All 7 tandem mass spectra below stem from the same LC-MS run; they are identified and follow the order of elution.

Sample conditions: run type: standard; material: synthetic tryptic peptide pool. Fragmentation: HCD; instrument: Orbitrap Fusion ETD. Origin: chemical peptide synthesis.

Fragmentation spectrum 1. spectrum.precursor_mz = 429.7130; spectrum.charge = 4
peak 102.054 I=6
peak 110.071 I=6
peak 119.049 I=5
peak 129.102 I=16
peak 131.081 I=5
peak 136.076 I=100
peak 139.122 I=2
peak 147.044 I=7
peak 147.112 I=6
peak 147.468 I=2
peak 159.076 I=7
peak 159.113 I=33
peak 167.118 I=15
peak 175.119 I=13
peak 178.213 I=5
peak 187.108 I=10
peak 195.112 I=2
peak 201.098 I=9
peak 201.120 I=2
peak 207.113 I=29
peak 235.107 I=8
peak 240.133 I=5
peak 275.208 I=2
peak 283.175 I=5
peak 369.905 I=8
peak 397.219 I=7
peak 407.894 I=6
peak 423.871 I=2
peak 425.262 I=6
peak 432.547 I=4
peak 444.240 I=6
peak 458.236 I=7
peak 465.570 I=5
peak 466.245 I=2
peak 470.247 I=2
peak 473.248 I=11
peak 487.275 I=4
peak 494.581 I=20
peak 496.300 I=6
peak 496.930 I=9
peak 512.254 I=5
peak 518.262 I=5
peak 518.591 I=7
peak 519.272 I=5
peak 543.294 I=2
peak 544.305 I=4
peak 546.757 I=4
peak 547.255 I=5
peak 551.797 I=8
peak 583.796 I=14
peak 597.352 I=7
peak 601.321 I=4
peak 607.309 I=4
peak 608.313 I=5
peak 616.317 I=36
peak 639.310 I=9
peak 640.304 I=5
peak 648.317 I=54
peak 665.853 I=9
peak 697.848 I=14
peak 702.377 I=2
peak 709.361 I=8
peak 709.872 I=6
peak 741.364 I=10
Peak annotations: 136.076 Imm-Y, 648.317 y10++, 616.317 y10-CH4SO++, 159.113 int(SV-CO), 207.113 a2, 494.581 y12+++, 583.796 y9++, 697.848 y11++, 175.119 y1, 741.364 y12++, 187.108 int(SV), 665.853 y11-CH4SO++, 639.310 y10-H2O++, 551.797 y9-CH4SO++, 235.107 b2, 709.361 y12-CH4SO++, 518.591 y13+++ M+1, 597.352 y5, 159.076 int(AS), 425.262 y3, 496.300 y4, 110.071 Imm-H, 709.872 y12-CH4SO++ M+1, 102.054 Imm-E, 465.570 y11+++, 518.262 y13+++, 519.272 y8++, 131.081 int(AS-CO), 432.547 y10+++, 487.275 y8-CH4SO++
Leading candidate: YASVEERHM[Oxidation]TAHIR [99%]
Precursor error: +1.1 ppm

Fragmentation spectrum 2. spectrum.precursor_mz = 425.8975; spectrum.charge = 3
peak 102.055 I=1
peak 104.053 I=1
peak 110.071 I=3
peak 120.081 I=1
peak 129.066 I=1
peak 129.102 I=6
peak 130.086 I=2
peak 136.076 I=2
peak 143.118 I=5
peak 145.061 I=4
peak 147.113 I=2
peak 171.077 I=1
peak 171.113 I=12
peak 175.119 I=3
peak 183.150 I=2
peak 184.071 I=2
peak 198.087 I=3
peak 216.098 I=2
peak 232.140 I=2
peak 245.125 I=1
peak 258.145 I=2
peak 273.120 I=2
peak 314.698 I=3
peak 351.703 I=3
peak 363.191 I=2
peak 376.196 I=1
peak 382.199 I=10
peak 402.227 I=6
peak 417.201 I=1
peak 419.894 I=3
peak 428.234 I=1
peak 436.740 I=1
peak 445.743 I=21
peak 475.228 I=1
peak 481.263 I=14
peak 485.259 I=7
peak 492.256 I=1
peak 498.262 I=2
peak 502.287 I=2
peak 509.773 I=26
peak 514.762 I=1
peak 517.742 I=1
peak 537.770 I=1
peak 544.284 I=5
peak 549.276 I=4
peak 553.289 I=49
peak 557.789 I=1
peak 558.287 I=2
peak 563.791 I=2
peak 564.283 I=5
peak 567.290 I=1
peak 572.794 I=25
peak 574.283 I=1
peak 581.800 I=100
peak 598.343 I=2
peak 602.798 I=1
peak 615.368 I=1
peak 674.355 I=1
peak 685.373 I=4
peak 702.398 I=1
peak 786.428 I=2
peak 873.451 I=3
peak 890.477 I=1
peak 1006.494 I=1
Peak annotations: 581.800 y13++, 553.289 y12++, 509.773 y11++, 572.794 y13-H2O++, 445.743 y9++, 481.263 y10++, 171.113 b2, 485.259 y5-NH3, 402.227 y8++, 143.118 a2, 544.284 y12-H2O++, 685.373 y7-NH3, 145.061 int(GS), 351.703 y7++, 175.119 y1, 419.894 precursor-H2O+++, 873.451 y9-NH3, 198.087 int(SGA-H2O), 598.343 y6-NH3, 786.428 y8-NH3, 502.287 y5, 216.098 int(SGA), 258.145 b3, 232.140 y2, 273.120 int(GSGA), 702.398 y7, 428.234 y4-NH3, 436.740 y9-H2O++, 890.477 y9, 615.368 y6, 574.283 b7, 129.066 int(GA)
Leading candidate: LGSGASTSLGGRGR [99%]
Precursor error: +1.2 ppm

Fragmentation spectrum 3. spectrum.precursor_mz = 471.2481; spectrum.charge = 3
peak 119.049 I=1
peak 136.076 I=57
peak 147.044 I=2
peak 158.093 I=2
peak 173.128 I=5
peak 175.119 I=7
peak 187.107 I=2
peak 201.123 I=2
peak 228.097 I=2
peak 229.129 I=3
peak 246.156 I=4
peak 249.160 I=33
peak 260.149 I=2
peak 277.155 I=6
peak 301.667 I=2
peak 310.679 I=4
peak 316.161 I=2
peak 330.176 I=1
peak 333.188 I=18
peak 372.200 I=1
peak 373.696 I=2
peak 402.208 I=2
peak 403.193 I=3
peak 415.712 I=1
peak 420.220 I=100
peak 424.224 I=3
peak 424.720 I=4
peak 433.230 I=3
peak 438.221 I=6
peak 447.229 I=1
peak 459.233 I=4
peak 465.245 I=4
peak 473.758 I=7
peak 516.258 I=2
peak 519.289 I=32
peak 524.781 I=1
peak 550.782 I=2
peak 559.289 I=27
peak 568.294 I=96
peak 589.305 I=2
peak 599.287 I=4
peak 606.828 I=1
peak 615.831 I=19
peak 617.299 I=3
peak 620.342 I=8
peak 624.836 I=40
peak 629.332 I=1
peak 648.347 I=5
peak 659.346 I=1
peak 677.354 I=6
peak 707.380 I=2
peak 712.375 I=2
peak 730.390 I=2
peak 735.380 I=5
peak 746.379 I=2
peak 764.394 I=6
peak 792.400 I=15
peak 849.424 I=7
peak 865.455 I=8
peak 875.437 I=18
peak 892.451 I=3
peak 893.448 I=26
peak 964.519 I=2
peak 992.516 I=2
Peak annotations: 420.220 y4, 568.294 y12++, 136.076 Imm-Y, 624.836 y13++, 249.160 a2, 519.289 y5, 893.448 b9, 615.831 y13-H2O++, 333.188 y3, 875.437 b9-H2O, 792.400 b8, 620.342 y6, 865.455 a9, 175.119 y1, 764.394 y8, 438.221 b9-H2O++, 277.155 b2, 677.354 y7, 735.380 b7, 648.347 b6, 173.128 int(LS-CO), 246.156 y2, 465.245 precursor-H2O+++, 403.193 y4-NH3, 229.129 y2-NH3, 892.451 y10, 402.208 y4-H2O, 158.093 y1-NH3, 707.380 a7, 316.161 y3-NH3, 201.123 int(LS), 373.696 y8-H2O++, 260.149 y5++, 187.107 int(VS), 301.667 y6-H2O++, 964.519 a10, 992.516 b10, 746.379 y8-H2O, 372.200 int(SRGA), 659.346 y7-H2O, 330.176 y7-H2O++, 447.229 b9++, 524.781 y11++
Leading candidate: YLSRGASGTVSSAR [99%]
Precursor error: +0.7 ppm

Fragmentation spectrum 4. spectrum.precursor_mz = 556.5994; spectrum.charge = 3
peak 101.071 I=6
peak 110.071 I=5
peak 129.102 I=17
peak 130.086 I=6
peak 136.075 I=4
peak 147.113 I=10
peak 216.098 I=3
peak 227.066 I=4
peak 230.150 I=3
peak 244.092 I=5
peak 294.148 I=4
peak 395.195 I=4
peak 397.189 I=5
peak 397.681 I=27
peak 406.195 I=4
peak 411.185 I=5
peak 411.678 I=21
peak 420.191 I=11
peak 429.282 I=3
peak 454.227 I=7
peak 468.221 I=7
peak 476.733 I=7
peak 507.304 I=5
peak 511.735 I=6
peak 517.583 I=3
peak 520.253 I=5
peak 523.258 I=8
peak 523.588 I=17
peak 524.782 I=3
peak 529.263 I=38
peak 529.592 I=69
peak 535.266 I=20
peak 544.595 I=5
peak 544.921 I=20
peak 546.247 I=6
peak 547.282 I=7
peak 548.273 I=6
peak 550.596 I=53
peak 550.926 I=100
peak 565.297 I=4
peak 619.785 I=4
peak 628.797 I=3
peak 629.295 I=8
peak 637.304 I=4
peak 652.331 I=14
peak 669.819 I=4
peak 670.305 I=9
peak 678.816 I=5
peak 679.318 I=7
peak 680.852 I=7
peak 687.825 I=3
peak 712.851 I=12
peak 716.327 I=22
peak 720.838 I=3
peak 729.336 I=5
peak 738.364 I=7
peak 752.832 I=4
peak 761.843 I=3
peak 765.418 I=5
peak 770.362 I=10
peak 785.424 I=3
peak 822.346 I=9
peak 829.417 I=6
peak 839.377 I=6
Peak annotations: 550.926 precursor-NH3+++, 550.596 precursor-H2O+++, 716.327 y6, 411.678 b7-NH3++, 535.266 precursor-CH4SO+++, 129.102 y1-H2O, 652.331 y6-CH4SO, 712.851 y12++, 420.191 b7++, 770.362 y13++, 147.113 y1, 822.346 b7-NH3, 629.295 y5, 468.221 b8-NH3++, 679.318 b12-NH3++, 738.364 y13-CH4SO++, 680.852 y12-CH4SO++, 476.733 b8++, 511.735 b9-NH3++, 829.417 y7, 101.071 a1, 839.377 b7, 130.086 y1-NH3, 411.185 b7-H2O++, 765.418 y7-CH4SO, 678.816 b12-H2O++, 110.071 Imm-H, 520.253 b9++, 244.092 b2, 294.148 y2, 565.297 y5-CH4SO, 637.304 b11++, 752.832 b13-NH3++, 227.066 b2-NH3, 395.195 y3, 761.843 y13-NH3++, 687.825 b12++, 230.150 y2-CH4SO, 216.098 a2
Leading candidate: QDSQRSHLSSFTM[Oxidation]K [99%]
Precursor error: +1.8 ppm

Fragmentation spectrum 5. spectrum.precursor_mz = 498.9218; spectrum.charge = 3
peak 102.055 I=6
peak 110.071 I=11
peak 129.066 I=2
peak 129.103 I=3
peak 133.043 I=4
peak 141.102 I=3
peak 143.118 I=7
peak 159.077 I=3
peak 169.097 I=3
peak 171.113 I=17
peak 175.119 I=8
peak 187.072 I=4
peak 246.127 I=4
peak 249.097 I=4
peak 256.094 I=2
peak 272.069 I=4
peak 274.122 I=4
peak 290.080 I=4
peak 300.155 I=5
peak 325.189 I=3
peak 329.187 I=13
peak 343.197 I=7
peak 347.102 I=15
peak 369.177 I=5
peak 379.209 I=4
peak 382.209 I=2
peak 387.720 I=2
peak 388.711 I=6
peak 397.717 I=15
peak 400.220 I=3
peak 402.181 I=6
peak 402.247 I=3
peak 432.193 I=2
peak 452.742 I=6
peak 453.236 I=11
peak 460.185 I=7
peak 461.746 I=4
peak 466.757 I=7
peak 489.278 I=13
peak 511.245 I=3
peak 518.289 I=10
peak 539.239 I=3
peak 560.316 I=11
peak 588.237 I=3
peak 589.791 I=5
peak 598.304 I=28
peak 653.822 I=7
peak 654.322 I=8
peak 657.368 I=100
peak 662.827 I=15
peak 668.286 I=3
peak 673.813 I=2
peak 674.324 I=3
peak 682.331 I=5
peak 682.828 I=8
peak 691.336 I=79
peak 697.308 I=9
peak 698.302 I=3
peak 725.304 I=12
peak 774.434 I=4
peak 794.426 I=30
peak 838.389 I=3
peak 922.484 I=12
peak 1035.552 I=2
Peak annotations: 657.368 y7, 691.336 y13++, 794.426 y8, 598.304 y11++, 171.113 b2, 347.102 int(GEC[Carbamidomethyl]), 662.827 y12++, 397.717 y8++, 329.187 y7++, 489.278 y5, 922.484 y9, 560.316 y6, 453.236 y9-NH3++, 110.071 Imm-H, 518.289 y10++, 682.828 y13-NH3++, 654.322 y12-H2O++ M+1, 175.119 y1, 653.822 y12-H2O++, 460.185 b4, 143.118 a2, 388.711 y8-H2O++, 402.181 int(C[Carbamidomethyl]LQ), 102.055 Imm-E, 452.742 y9-H2O++, 589.791 y11-NH3++, 682.331 y13-H2O++, 300.155 b3, 133.043 Imm-C(cam), 461.746 y9++, 246.127 int(C[Carbamidomethyl]L-CO), 187.072 int(GE), 272.069 int(EC[Carbamidomethyl]-H2O), 290.080 int(EC[Carbamidomethyl]), 274.122 int(C[Carbamidomethyl]L), 379.209 int(LQH), 402.247 y4, 539.239 int(C[Carbamidomethyl]LQH), 159.077 int(AS), 169.097 int(PA), 838.389 b7, 141.102 int(PA-CO), 129.066 int(GA), 432.193 a4
Leading candidate: LGEC[Carbamidomethyl]LQHPASGAVR [99%]
Precursor error: +1.8 ppm

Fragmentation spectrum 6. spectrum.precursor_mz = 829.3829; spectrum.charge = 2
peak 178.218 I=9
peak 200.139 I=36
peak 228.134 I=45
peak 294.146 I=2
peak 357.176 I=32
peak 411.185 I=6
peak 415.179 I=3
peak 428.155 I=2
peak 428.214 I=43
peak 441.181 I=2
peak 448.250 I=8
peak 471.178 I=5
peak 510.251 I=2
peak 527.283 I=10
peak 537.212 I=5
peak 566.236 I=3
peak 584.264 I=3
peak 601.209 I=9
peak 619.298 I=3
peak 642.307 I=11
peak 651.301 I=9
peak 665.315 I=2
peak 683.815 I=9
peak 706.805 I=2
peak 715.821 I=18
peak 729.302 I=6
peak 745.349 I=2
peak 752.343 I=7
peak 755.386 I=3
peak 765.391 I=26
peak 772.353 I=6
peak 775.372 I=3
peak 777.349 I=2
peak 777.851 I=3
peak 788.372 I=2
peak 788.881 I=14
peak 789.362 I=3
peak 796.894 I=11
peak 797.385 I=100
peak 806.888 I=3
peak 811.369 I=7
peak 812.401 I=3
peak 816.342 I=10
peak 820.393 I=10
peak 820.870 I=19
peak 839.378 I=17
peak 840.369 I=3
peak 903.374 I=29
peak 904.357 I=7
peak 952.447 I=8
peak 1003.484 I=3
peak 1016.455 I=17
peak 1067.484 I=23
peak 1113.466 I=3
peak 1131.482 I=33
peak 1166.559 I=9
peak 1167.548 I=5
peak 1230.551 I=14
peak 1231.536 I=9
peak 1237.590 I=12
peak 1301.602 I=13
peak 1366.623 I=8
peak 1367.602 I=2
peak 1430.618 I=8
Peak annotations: 797.385 precursor-CH4SO++, 228.134 b2, 428.214 b4, 200.139 a2, 1131.482 y9, 357.176 b3, 903.374 y7, 1067.484 y9-CH4SO, 820.870 precursor-NH3++, 715.821 y12++, 839.378 y7-CH4SO, 1016.455 y8, 1230.551 y10, 1301.602 y11, 1237.590 y11-CH4SO, 642.307 b6, 816.342 y6, 527.283 b5, 820.393 precursor-H2O++, 1166.559 y10-CH4SO, 651.301 y11++, 683.815 y12-CH4SO++, 601.209 y4, 1231.536 y10 M+1, 1430.618 y12, 952.447 y8-CH4SO, 1366.623 y12-CH4SO, 752.343 y6-CH4SO, 772.353 y13++, 729.302 y5, 411.185 b4-NH3, 537.212 y4-CH4SO, 1167.548 y10-CH4SO M+1, 755.386 b7, 840.369 y7-CH4SO M+1, 1113.466 y9-H2O, 415.179 int(EAVD), 619.298 y11-CH4SO++, 566.236 y9++, 510.251 b5-NH3, 665.315 y5-CH4SO, 441.181 y3, 706.805 y12-H2O++, 294.146 y2
Leading candidate: NLEAVDISSKC[Carbamidomethyl]M[Oxidation]M[Oxidation]K [99%]
Precursor error: -0.5 ppm

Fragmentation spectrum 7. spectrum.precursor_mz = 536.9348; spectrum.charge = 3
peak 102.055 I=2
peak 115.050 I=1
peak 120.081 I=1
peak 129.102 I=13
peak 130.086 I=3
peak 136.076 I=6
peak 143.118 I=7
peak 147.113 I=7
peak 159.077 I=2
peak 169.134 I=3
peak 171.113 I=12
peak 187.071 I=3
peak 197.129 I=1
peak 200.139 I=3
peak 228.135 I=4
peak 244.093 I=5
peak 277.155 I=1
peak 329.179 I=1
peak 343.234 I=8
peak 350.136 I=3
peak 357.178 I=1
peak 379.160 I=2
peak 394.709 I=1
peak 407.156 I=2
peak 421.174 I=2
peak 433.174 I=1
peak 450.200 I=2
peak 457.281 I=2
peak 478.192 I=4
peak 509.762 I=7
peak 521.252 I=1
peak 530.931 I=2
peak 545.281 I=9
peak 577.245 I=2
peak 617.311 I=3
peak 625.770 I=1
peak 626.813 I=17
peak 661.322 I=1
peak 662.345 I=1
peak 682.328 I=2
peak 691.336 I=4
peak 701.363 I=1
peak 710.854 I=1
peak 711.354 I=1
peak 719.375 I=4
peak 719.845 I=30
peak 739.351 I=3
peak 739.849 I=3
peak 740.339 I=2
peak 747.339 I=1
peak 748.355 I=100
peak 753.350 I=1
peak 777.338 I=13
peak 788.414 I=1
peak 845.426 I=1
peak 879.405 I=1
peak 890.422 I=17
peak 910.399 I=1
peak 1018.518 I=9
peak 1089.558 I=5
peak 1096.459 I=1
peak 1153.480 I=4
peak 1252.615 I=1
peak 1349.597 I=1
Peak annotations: 748.355 y13++, 719.845 y12++, 626.813 y10++, 890.422 y7, 777.338 y6, 129.102 y1-H2O, 171.113 b2, 545.281 y9++, 1018.518 y8, 343.234 y3, 147.113 y1, 509.762 y8++, 143.118 a2, 136.076 Imm-Y, 244.093 int(GGE), 1089.558 y9, 719.375 b7, 691.336 y11++, 228.135 b3, 130.086 y1-NH3, 739.849 y13-NH3++, 617.311 y5, 350.136 int(GEY), 187.071 int(GE), 169.134 int(PV-CO), 739.351 y13-H2O++, 200.139 a3, 407.156 int(GGEY), 421.174 int(GEYA), 457.281 y4, 530.931 precursor-H2O+++, 159.077 int(GE-CO), 740.339 y13-NH3++ M+1, 102.055 Imm-E, 329.179 a4, 115.050 int(GG), 197.129 int(PV), 357.178 b4, 1252.615 y10, 701.363 b7-H2O
Leading candidate: LGGEYAKLC[Carbamidomethyl]C[Carbamidomethyl]NPVK [99%]
Precursor error: +1.6 ppm